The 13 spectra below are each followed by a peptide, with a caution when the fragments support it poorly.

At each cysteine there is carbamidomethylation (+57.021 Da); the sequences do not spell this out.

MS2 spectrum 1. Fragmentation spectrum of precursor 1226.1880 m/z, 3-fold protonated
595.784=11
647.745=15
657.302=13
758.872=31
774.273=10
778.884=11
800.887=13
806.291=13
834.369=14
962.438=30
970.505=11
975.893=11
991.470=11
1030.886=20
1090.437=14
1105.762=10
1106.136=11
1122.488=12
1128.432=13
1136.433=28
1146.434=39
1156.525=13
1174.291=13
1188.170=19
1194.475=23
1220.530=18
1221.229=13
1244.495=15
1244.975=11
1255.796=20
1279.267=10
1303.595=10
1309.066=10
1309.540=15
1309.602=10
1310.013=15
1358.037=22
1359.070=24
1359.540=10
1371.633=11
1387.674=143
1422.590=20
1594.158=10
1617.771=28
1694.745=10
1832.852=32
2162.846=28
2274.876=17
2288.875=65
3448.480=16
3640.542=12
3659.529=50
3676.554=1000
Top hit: DNSPDQDQHQSDNESFSETQPTQVQDDLAESGK
Match confidence: tentative
Matched peaks: y13 (1387.674), y17 (1832.852), y9 (962.438), b20-H2O 2+ (1136.433), b24 2+ (1358.037), b18 2+ (1030.886), p-NH3 3+ (1220.530), b22 2+ (1244.495), y8 (834.369)

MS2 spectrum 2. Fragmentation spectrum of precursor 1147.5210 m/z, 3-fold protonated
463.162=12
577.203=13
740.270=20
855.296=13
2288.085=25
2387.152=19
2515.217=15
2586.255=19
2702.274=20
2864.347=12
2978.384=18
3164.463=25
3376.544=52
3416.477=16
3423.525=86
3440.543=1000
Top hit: M[+15.9949]EWNYDAQVNAQQWADKCTFSHSPIELR
Match confidence: fairly confident
Monoisotopic mass: 3439.5350 Da | Error: +1.8 ppm | From protein: Cysteine-rich secretory protein 1 (Crisp1, Q03401) | Residues whose order the peaks leave open: M1-E2, N10-R28
Matched peaks: p (3440.543), y26 (3164.463), y19 (2288.085), b5 (740.270), y22 (2586.255), y20 (2387.152), y25 (2978.384), y21 (2515.217), b4 (577.203), b6 (855.296), b3 (463.162), y24 (2864.347)

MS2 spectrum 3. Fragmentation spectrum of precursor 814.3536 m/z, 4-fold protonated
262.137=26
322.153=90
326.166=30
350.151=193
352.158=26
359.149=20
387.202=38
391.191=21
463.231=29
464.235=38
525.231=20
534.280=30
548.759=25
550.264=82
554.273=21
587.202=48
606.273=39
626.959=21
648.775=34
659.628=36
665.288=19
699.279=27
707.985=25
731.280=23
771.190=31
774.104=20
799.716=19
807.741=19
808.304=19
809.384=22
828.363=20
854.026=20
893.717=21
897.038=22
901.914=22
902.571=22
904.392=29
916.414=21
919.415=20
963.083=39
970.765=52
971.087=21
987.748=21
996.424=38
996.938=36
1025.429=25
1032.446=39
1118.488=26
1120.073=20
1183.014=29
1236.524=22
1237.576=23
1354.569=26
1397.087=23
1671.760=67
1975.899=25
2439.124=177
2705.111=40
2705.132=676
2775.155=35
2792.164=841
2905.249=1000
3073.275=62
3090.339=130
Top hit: YWLSPDEEDKCCPSYLDNDRYNTWK
Match confidence: fairly confident
Monoisotopic mass: 3253.3757 Da | Error: +2.9 ppm | From protein: Sperm microtubule inner protein 6 (SPMIP6, Q2MH31) | Residues whose order the peaks leave open: Y1-W2, P5-K10, P13-L16, N18-K25
Matched peaks: y23 (2905.249), y22 (2792.164), y21 (2705.132), b2 (350.151), a2 (322.153), b4 (550.264), y13 (1671.760), y24-H2O (3073.275), y9 2+ (606.273), internal WLS (387.202), y15 2+ (996.424), y22-NH3 (2775.155), b3 (463.231), y8 2+ (548.759), y14 2+ (916.414)

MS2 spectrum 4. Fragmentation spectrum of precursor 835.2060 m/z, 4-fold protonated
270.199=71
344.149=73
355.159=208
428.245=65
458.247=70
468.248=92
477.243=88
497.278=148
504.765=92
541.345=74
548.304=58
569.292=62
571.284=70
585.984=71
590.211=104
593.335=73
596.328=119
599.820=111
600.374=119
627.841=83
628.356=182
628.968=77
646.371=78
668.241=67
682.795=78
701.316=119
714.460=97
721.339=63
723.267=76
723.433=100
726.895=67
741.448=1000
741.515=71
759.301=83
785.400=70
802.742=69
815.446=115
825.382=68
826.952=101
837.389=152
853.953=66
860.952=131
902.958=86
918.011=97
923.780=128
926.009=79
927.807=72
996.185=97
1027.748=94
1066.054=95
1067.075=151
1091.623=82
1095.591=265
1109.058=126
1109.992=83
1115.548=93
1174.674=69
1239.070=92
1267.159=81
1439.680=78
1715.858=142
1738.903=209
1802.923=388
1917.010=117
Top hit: KGELSIIPQEITLLSPCLHM[+15.9949]LPHLHFGLK
Match confidence: tentative
Matched peaks: b7 (741.448), y15 (1802.923), b10 (1095.591), y15-CH4SO (1738.903), internal PQE (355.159), b6 (628.356), b5-H2O (497.278), y14 (1715.858), b11-NH3 2+ (596.328), b7-H2O (723.433), b12-H2O 2+ (646.371), b4 (428.245), b10 2+ (548.304)

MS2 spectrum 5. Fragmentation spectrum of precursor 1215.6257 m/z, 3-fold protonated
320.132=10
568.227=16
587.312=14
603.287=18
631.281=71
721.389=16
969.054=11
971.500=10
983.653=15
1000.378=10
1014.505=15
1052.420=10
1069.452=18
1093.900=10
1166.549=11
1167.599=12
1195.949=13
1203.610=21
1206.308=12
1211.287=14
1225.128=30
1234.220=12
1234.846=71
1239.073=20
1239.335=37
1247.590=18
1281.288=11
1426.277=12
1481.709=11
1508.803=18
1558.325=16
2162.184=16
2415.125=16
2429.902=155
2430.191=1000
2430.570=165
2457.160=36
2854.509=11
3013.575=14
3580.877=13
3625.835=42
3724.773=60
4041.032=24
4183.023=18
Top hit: CVASNVYGM[+15.9949]AQSVVNLSVHGPPTVSVLPEGPVHVK
Match confidence: tentative
Matched peaks: b6 (631.281), b10 (1069.452), y28 2+ (1426.277), b10-NH3 (1052.420)

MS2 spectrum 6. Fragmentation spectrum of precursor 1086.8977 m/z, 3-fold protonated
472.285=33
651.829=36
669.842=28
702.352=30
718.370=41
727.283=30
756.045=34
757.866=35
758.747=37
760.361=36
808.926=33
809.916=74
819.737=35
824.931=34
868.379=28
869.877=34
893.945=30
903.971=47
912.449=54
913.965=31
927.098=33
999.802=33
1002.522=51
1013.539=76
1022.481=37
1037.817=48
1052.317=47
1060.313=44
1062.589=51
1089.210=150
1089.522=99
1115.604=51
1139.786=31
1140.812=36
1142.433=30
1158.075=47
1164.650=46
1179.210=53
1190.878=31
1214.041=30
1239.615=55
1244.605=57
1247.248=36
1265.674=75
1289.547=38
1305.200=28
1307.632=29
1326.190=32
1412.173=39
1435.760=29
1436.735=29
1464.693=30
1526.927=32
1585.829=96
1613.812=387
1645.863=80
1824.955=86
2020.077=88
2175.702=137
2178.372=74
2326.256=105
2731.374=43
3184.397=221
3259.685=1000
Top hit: KYAHM[+15.9949]VDVGQVGVNVPIPVPLPMFSFTGSR
Match confidence: tentative
Matched peaks: b15 (1613.812), b19 (2020.077), y15 (1645.863), b11 (1244.605), y11 (1239.615), b21 2+ (1115.604), b17-NH3 2+ (903.971), y13 2+ (718.370), b14 2+ (757.866), y13 (1435.760), y12 2+ (669.842)

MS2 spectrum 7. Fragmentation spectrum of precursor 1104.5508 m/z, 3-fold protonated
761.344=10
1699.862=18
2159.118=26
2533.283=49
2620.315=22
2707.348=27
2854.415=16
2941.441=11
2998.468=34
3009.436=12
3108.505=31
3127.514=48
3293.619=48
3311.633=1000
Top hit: ALEGSFSSPNYPKPHPELAYCVWHIQVGK
Match confidence: fairly confident
Monoisotopic mass: 3310.6234 Da | Error: +2.2 ppm | From protein: CUB and zona pellucida-like domain-containing protein 1 (Cuzd1, P70412) | Residues whose order the peaks leave open: A1-L2, P9-Y11, P12-H15, P16-Q26, G28-K29
Matched peaks: p (3311.633), y21 (2533.283), y27 (3127.514), y26 (2998.468), b27 (3108.505), y23 (2707.348), y18 (2159.118), y22 (2620.315), y14 (1699.862), y24 (2854.415), b26 (3009.436), y25 (2941.441), b8-H2O (761.344)

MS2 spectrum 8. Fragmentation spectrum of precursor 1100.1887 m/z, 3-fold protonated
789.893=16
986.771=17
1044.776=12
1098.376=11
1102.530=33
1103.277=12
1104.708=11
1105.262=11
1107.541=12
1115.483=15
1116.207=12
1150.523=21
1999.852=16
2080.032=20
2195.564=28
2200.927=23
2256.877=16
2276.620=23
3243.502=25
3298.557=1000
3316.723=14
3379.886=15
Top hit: YECNKPLELFGQVEVMCENGIWTEKPK
Match confidence: tentative
Matched peaks: p (3298.557), b13 2+ (789.893)

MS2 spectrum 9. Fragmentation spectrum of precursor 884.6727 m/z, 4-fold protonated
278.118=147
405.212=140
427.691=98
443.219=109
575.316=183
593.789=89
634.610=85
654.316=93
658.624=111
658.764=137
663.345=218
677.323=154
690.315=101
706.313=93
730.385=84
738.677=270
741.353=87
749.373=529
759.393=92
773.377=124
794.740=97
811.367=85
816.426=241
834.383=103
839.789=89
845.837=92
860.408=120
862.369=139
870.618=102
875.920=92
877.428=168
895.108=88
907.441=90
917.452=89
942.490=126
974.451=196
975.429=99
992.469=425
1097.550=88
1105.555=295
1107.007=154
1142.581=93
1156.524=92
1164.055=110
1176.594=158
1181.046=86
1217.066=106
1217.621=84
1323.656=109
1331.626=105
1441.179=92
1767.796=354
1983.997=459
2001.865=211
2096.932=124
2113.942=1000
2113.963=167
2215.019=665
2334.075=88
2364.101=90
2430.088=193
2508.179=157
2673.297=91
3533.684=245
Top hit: DHSPCWKDKCPVYPTELVFALDQSSGITER
Match confidence: fairly confident
Monoisotopic mass: 3534.6548 Da | Error: +2.0 ppm | From protein: Collagen alpha-5(VI) chain (Col6a5, A0A140T8W1) | Residues whose order the peaks leave open: D1-L17, G26-I27, T28-R30
Matched peaks: b17 (2113.942), y7 (749.373), y9 (992.469), y10 (1105.555), y9-H2O (974.451), y5 (575.316), y8 (877.428), y11 (1176.594), b18 2+ (1107.007), y3 (405.212), b17-NH3 (2096.932), y8-NH3 (860.408), y12 (1323.656), y9-NH3 (975.429), y14-H2O 2+ (759.393)

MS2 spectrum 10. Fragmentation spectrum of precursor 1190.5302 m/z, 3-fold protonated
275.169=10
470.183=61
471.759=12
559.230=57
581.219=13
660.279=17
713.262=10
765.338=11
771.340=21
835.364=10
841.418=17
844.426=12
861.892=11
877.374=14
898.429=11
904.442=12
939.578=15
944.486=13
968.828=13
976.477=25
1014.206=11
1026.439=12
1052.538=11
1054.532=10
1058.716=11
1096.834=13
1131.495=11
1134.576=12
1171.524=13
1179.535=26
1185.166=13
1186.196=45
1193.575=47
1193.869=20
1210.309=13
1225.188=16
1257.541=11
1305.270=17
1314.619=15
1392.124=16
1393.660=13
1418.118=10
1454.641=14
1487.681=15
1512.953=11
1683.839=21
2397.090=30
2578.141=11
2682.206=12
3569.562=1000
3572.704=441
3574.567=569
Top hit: no peptide assigned

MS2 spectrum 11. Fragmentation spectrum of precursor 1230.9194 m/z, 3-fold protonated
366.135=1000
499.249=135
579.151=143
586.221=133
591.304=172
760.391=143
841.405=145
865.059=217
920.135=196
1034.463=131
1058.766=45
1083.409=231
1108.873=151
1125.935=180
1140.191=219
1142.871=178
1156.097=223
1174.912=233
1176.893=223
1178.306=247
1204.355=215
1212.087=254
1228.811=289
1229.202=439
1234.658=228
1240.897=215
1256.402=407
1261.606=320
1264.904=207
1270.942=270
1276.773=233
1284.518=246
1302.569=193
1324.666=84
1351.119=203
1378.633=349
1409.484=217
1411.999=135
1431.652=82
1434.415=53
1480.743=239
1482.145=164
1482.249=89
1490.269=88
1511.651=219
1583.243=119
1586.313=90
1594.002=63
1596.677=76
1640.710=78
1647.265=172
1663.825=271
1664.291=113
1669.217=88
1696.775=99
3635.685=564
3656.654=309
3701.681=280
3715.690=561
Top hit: no confident match

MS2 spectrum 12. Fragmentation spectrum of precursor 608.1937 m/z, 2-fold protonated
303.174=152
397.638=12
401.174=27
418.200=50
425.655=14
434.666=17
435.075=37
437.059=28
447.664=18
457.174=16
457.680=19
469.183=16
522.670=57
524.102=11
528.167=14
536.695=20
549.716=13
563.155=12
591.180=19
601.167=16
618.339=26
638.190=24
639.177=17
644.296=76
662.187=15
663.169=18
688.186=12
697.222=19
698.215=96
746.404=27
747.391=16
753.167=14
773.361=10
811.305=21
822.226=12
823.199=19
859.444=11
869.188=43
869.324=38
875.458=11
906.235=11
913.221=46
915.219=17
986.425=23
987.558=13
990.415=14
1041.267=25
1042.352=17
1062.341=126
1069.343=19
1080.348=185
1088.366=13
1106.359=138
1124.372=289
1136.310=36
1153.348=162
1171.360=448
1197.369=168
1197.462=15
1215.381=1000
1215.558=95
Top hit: no reliable match

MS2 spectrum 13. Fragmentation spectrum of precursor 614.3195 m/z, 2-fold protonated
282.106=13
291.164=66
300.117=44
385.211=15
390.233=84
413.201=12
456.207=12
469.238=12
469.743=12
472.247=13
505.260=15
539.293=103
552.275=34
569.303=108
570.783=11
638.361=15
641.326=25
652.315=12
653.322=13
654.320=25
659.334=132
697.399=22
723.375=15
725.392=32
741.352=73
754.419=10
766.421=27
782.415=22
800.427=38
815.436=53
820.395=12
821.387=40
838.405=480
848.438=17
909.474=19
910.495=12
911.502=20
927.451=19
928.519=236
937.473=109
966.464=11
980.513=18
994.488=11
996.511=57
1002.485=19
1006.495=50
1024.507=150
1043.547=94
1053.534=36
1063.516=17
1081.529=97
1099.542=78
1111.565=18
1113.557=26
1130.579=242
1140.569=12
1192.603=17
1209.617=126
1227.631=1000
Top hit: unassigned

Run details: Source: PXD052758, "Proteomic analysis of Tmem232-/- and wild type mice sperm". The biological source of the sample is Mus musculus. The enzyme used for digestion was trypsin. These spectra were measured on timsTOF Pro. Note that fragments of known charge are reported as if singly charged.